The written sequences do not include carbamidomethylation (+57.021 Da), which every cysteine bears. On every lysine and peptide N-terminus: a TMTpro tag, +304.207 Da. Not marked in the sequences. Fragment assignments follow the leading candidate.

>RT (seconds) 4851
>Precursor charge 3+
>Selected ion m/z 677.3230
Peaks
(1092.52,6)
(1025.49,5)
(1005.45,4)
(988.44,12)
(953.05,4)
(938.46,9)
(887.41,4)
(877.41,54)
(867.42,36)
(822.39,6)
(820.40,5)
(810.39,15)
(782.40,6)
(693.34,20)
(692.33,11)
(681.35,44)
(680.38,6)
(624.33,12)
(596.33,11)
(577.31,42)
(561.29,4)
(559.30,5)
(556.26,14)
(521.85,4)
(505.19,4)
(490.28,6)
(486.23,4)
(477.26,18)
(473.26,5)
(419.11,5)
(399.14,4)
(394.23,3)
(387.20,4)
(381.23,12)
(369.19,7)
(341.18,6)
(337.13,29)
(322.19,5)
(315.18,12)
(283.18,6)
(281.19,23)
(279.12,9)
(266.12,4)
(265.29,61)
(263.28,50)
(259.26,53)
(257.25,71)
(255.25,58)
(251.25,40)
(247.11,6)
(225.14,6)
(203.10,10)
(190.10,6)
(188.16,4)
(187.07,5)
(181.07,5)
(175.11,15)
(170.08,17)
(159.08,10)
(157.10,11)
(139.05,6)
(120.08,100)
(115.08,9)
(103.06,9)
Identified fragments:
ion	m/z
F immonium	120.08
y2+	322.19
y4-NH3+	473.26
b2+	477.26
y4+	490.28
y5-H2O+	559.30
y5+	577.31
a3+	596.33
b3+	624.33
b4+	681.35
y6+	692.33
a5+	782.40
b5+	810.39
y7+	820.40
b6+	867.42
y8+	877.41
b7+	938.46
y9-NH3+	988.44
b8+	1025.49
y10+	1092.52
Peptide: GDFGEGASQGQDSPAFR [99%]
Mods: only the fixed ones | Formula: C80[13C]7H129N23[15N]2O31 | Calculated mass: 2028.9462 Da | Mass error: +0.5 ppm | Backbone bonds with an ion: 13 of 16

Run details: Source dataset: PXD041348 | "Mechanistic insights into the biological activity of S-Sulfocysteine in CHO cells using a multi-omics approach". The sample originates from Cricetulus griseus. The proteins underwent trypsin digestion. Note that the instrument was timsTOF Pro.